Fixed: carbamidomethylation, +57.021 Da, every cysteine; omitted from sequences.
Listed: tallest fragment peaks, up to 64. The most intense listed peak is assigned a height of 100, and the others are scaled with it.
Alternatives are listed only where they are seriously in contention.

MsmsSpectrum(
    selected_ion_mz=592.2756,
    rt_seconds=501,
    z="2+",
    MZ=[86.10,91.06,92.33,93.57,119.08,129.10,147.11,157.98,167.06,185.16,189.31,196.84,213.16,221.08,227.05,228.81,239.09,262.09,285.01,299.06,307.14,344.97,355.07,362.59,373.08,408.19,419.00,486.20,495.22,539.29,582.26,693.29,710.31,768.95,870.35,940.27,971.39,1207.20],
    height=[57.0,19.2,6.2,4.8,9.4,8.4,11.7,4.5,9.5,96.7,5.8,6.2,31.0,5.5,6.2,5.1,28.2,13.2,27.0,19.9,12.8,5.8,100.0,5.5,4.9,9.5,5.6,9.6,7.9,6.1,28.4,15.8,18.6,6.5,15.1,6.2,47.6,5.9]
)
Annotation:
| m/z | ion |
|---|---|
| 86.10 | imm L/I |
| 129.10 | y1-H2O+ |
| 147.11 | y1+ |
| 185.16 | a2+ |
| 213.16 | b2+ |
| 262.09 | internal TC |
| 307.14 | y2+ |
| 408.19 | y3+ |
| 486.20 | y8++ |
| 495.22 | y4+ |
| 582.26 | y5+ |
| 693.29 | y6-NH3+ |
| 710.31 | y6+ |
| 870.35 | y7+ |
| 971.39 | y8+ |
Peptide: LVTCQSSTCK
Certainty: confident
Alternative assignments: none
Monoisotopic mass: 1182.5373 Da
Precursor error: -0.5 ppm
Explained intensity: 56%
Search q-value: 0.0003
Neutral mass: 1182.537 Da
Residues the ladder does not order: L1-V2

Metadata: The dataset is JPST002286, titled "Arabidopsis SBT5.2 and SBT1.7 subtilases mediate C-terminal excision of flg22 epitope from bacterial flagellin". Apoplastic fluid or o-chlorophenol-extracted culture medium proteins (or gel pieces) reduced with TCEP, alkylated, Lys-C/trypsin digested, C18 desalted; flagellin digests extracted without trypsin. Nano-LC C18, Q Exactive DDA, HCD top10. Sample conditions: organism: Arabidopsis thaliana; strain: Columbia; material: native 2D gel piece of submerged culture medium; genotype: wild type; medium: B5 liquid medium with 1% sucrose; extract: in-gel Lys-C/trypsin digest. Peptides were generated by digestion with trypsin. Data were collected with HCD fragmentation on Q Exactive.